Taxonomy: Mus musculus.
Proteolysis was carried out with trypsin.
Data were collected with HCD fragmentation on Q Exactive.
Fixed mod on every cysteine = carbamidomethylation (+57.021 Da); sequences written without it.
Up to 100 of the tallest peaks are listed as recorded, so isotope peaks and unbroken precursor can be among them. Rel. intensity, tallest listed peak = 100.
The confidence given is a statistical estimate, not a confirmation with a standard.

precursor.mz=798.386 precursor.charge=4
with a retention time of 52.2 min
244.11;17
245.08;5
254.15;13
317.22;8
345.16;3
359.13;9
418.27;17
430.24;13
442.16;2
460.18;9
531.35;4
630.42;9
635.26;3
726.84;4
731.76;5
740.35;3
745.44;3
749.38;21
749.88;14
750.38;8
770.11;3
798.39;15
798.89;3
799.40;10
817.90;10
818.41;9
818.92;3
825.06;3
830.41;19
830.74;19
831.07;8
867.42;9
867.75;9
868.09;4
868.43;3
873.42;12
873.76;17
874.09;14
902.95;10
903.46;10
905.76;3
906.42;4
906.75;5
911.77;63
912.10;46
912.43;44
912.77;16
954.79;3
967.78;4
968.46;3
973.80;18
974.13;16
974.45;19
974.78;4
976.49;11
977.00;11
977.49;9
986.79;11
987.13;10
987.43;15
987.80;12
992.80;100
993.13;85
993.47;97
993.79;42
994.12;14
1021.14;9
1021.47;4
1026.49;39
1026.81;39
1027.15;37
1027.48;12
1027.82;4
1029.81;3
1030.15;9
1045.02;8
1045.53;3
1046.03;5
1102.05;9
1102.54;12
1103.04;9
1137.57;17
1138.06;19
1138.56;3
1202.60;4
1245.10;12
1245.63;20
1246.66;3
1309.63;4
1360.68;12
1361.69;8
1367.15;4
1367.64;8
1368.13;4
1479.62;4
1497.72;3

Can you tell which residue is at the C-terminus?
Lysine, K.

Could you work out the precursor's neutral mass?
Using (m/z − 1.00728) × 4, the mass is 3189.515 Da.

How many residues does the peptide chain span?
Peptide length = 27 residues.

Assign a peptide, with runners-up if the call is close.
#1 LTGWDESQANHFAVHHDEEK(+114.04)DVITGLK, probability 99%

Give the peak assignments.
internal GW 244.11
internal DE 245.08
b3-H2O 254.15
y3 317.22
internal TGW 345.16
internal GWD 359.13
y4 418.27
internal TGWD 460.18
y5 531.35
y6 630.42
y7 745.44
y12^2 749.38
y12^2 isotope 749.88
y12^2 2nd isotope 750.38
y26^4 770.11
y13^2 817.90
y13^2 isotope 818.41
y13^2 2nd isotope 818.92
y21^3 830.41
y22^3 873.42
y22^3 isotope 873.76
y22^3 2nd isotope 874.09
y15^2 902.95
y15^2 isotope 903.46
y23^3 911.77
y23^3 isotope 912.10
y23^3 2nd isotope 912.43
y23^3 3rd isotope 912.77
y24^3 973.80
y24^3 isotope 974.13
y16^2 976.49
y16^2 isotope 977.00
y16^2 2nd isotope 977.49
y25^3 992.80
y25^3 isotope 993.13
y25^3 2nd isotope 993.47
y25^3 3rd isotope 993.79
y26^3 1026.49
y26^3 isotope 1026.81
y26^3 2nd isotope 1027.15
y26^3 3rd isotope 1027.48
y17^2 1045.02
y17^2 isotope 1045.53
y17^2 2nd isotope 1046.03
y18^2 1102.05
y18^2 isotope 1102.54
y18^2 2nd isotope 1103.04
y19^2 1137.57
y19^2 isotope 1138.06
y19^2 2nd isotope 1138.56
y21^2 1245.10
y22^2 1309.63
y11 1360.68
y11 isotope 1361.69
y23^2 1367.15
y23^2 isotope 1367.64
y23^2 2nd isotope 1368.13